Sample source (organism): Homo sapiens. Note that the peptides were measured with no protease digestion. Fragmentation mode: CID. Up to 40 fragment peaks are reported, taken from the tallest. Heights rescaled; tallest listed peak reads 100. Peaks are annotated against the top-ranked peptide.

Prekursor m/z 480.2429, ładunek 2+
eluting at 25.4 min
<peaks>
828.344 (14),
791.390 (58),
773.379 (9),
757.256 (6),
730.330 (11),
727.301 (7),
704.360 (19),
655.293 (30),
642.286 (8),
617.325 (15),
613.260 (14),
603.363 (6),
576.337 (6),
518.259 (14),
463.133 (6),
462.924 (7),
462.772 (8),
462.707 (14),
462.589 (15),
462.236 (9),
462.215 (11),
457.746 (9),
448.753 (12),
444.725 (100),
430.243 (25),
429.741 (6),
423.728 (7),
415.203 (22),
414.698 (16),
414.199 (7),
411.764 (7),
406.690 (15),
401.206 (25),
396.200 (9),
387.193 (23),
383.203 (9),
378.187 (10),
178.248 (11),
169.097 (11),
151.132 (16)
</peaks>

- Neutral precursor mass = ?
  The expression (m/z − 1.00728) × 2 evaluates to 958.471 Da.

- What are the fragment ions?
  444.725 is y8^2, 791.390 is y7, 430.243 is int SSVR, 387.193 is y7-18^2, 704.360 is y6, 414.698 is b8^2, 617.325 is y5, 518.259 is y4, 169.097 is b2, 773.379 is y7-18, 396.200 is y7^2

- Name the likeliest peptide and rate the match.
  APSSVRDDL
Match probability: 98%

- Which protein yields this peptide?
  Zinc finger and SCAN domain-containing protein 5A (ZSCAN5A, Q9BUG6), residues 150 to 158.

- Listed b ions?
  b2 and b8.

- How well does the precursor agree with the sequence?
  The theoretical value, m/z 480.2433, yields a relative error of -0.8 ppm.